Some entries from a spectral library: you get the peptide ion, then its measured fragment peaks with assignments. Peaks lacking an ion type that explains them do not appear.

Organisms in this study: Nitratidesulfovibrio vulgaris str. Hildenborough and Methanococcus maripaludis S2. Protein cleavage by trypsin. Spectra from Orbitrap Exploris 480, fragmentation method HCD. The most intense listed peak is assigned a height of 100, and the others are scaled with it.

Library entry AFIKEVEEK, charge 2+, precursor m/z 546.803
mz: 102.055, int: 6 (E immonium)
mz: 120.081, int: 28 (F immonium)
mz: 129.102, int: 63 (y(1)-H2O)
mz: 130.086, int: 15 (y(1)-NH3)
mz: 147.113, int: 26 (y(1))
mz: 191.118, int: 65 (a(2))
mz: 219.113, int: 59 (b(2))
mz: 233.166, int: 6 (internal FI-CO)
mz: 242.186, int: 10 (internal IK)
mz: 258.146, int: 24 (y(2)-H2O)
mz: 259.094, int: 3 (internal EE)
mz: 261.161, int: 3 (internal FI)
mz: 276.156, int: 26 (y(2))
mz: 332.198, int: 7 (b(3))
mz: 357.213, int: 3 (internal KEV)
mz: 358.160, int: 5 (internal EVE)
mz: 381.207, int: 11 (y(6)++)
mz: 387.188, int: 10 (y(3)-H2O)
mz: 405.199, int: 10 (y(3))
mz: 437.749, int: 41 (y(7)++)
mz: 470.300, int: 2 (internal IKEV)
mz: 486.256, int: 12 (y(4)-H2O)
mz: 504.267, int: 18 (y(4))
mz: 511.283, int: 32 (y(8)++)
mz: 537.794, int: 4 (parent-H2O++)
mz: 571.325, int: 5 (b(5)-H2O)
mz: 589.334, int: 12 (b(5))
mz: 615.300, int: 18 (y(5)-H2O)
mz: 633.310, int: 47 (y(5))
mz: 688.406, int: 11 (b(6))
mz: 744.383, int: 3 (y(6)-NH3)
mz: 761.406, int: 100 (y(6))
mz: 817.445, int: 18 (b(7))
mz: 856.482, int: 6 (y(7)-H2O)
mz: 874.490, int: 68 (y(7))
mz: 946.489, int: 7 (b(8))
mz: 1021.565, int: 4 (y(8))
Posterior probability: 99%

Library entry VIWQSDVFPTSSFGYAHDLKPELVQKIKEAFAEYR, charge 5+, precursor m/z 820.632
mz: 120.081, int: 73 (F immonium)
mz: 159.092, int: 51 (W immonium)
mz: 171.114, int: 8 (internal PT-CO)
mz: 185.166, int: 48 (a(2))
mz: 199.109, int: 8 (internal PT)
mz: 213.161, int: 22 (b(2))
mz: 302.136, int: 20 (internal SDV)
mz: 315.147, int: 28 (internal WQ)
mz: 338.184, int: 15 (y(2))
mz: 399.242, int: 6 (b(3))
mz: 517.205, int: 7 (internal WQSD)
mz: 596.320, int: 11 (b(5)-H2O)
mz: 729.364, int: 14 (b(6))
mz: 756.374, int: 6 (y(6))
mz: 828.429, int: 15 (b(7))
mz: 869.140, int: 22 (y(22)+++)
mz: 885.413, int: 11 (y(7))
mz: 911.002, int: 26 (y(15)++)
mz: 918.163, int: 13 (y(23)+++)
mz: 947.171, int: 16 (y(24)+++)
mz: 975.516, int: 12 (b(8))
mz: 976.181, int: 28 (y(25)+++)
mz: 1009.867, int: 26 (y(26)+++)
mz: 1013.519, int: 26 (y(8))
mz: 1031.588, int: 8 (y(17)++)
mz: 1042.217, int: 100 (y(27)+++)
mz: 1089.119, int: 6 (y(18)++)
mz: 1091.239, int: 20 (y(28)+++)
mz: 1126.597, int: 10 (y(9))
mz: 1157.631, int: 7 (y(19)++)
mz: 1191.606, int: 9 (y(31)+++)
Posterior probability: 99%

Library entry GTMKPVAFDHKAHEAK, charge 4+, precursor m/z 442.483
mz: 104.054, int: 7 (M immonium)
mz: 110.072, int: 14 (H immonium)
mz: 120.081, int: 19 (F immonium)
mz: 129.103, int: 100 (y(1)-H2O)
mz: 130.087, int: 16 (y(1)-NH3)
mz: 131.082, int: 9 (a(2))
mz: 147.113, int: 36 (y(1))
mz: 159.078, int: 8 (b(2))
mz: 218.151, int: 12 (y(2))
mz: 402.221, int: 8 (y(7)-NH3++)
mz: 410.730, int: 24 (y(7)++)
mz: 418.229, int: 8 (y(11)+++)
mz: 433.211, int: 9 (internal VAFD)
mz: 450.572, int: 6 (y(12)+++)
mz: 468.242, int: 8 (y(8)++)
mz: 484.252, int: 9 (y(4))
mz: 515.270, int: 6 (b(5))
mz: 541.777, int: 9 (y(9)++)
mz: 555.297, int: 8 (y(5))
mz: 577.293, int: 17 (y(10)++)
mz: 614.337, int: 6 (b(6))
mz: 626.831, int: 6 (y(11)++)
mz: 675.356, int: 22 (y(12)++)
mz: 683.386, int: 5 (y(6))
Posterior probability: 99%